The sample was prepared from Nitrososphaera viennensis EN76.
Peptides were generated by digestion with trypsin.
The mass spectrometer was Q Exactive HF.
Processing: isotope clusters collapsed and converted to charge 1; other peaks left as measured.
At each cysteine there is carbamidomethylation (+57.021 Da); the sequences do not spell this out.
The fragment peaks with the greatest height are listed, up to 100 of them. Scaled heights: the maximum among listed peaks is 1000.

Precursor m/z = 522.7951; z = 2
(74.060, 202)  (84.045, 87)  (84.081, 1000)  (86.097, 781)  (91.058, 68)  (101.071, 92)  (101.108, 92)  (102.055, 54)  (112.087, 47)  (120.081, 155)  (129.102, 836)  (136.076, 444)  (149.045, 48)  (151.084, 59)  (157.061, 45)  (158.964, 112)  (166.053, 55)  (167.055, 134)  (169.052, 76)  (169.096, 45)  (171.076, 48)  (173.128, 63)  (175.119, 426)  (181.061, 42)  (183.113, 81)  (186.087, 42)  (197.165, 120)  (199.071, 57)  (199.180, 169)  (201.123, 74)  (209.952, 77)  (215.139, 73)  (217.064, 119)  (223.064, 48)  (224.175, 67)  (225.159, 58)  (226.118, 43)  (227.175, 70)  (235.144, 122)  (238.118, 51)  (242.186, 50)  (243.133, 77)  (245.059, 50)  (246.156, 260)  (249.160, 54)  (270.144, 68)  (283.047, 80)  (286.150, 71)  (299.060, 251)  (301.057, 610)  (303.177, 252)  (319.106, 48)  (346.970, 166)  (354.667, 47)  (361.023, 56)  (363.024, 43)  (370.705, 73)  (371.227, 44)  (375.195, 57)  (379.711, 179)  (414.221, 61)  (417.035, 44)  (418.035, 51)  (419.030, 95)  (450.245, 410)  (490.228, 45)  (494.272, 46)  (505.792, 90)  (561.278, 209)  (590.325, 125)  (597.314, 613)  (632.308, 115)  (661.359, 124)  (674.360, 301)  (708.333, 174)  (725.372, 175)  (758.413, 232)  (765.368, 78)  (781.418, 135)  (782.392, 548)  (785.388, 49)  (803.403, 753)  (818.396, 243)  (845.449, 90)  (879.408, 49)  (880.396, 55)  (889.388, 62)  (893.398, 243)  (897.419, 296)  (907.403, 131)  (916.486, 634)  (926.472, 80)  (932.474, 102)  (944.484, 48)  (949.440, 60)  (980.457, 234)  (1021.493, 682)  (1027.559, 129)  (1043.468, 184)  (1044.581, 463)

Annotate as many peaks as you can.
175.119 (y1+ +R); 246.156 (y2+ +A); 375.195 (y3+ +E); 561.278 (y4+ +W); 674.360 (y5+ +L); 803.403 (y6+ +E); 916.486 (y7+ +L); 242.186 (b2+ +KL); 371.227 (b3+ +E); 785.388 (y6-H2O+); 224.175 (b2-H2O+); 225.159 (b2-NH3+); 781.418 (b6-H2O+); 101.108 (a1+); 1044.581 (prec+); 84.045 (imm. E-H2O); 84.081 (imm. K-NH3); 86.097 (imm. L/I); 102.055 (imm. E); 112.087 (imm. R-NH3)

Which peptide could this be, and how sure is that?
KLELWEAR [confident, 99%]

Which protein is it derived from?
ABC efflux transporter, ATP-binding protein (NVIE_006460, A0A060HHQ7), residues 123 to 130.

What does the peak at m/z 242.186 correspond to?
m/z 242.186 is assigned as b2+, that is, the first 2 residues (KL), charge 1+.

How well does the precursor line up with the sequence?
By calculation the m/z is 522.7955, which means an error of -0.7 ppm.

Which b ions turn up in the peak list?
b2 and b3.